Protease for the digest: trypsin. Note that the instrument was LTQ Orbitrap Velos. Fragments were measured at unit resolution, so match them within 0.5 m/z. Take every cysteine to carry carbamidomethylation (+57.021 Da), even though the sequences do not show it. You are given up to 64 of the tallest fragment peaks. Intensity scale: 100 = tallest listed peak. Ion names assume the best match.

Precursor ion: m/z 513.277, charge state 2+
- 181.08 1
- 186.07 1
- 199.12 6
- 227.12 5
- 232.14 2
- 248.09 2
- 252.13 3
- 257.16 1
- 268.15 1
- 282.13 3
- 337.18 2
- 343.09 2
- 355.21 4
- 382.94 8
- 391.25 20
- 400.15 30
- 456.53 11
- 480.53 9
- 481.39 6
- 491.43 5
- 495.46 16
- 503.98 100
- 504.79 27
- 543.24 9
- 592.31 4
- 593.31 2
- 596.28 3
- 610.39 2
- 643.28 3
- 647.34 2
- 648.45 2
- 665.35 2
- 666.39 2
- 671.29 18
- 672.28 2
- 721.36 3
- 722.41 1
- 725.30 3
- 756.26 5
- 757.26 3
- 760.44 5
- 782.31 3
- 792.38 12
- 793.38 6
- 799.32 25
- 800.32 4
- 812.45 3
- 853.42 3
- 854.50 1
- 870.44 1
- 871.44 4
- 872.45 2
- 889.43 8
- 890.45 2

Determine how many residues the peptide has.
Number of residues: 8.

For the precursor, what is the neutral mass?
1024.539 Da, the result of (m/z minus 1.00728) times 2.

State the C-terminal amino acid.
Arginine, R.

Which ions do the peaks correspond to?
m/z 181.08: y1
m/z 282.13: y2
m/z 543.24: y4
m/z 671.29: y5
m/z 799.32: y6
m/z 400.15: y6(2+)
m/z 227.12: b2
m/z 355.21: b3
m/z 643.28: b5
m/z 782.31: y6-NH3
m/z 391.25: y6-H2O(2+)
m/z 337.18: b3-H2O
m/z 199.12: a2
m/z 503.98: precursor-H2O(2+)
m/z 672.28: y5 isotope
m/z 800.32: y6 isotope

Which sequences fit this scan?
LLQQCTTR(+6.02)
Confidence: near certain, 99%

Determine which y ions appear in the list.
y1, y2, y4, y5 and y6.

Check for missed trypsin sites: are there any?
None present.